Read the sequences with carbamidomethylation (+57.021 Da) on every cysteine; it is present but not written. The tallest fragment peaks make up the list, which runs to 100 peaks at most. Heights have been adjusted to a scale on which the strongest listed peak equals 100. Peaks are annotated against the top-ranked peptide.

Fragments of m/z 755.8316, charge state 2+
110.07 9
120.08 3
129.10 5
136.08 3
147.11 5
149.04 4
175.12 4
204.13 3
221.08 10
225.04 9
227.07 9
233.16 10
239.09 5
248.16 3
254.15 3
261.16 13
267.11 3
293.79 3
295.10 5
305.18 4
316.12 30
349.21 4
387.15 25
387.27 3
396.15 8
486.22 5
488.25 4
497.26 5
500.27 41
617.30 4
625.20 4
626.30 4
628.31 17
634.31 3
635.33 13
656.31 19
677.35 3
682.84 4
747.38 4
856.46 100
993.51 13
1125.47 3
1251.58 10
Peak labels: none
Proposed sequence: unassigned
Observed mass: 1509.649 Da

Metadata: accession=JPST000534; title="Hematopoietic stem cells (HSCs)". The sample derives from Mus musculus. Recorded for this sample: material: hematopoietic stem cells. The proteins had been digested by trypsin. Instrument | Orbitrap Fusion Lumos.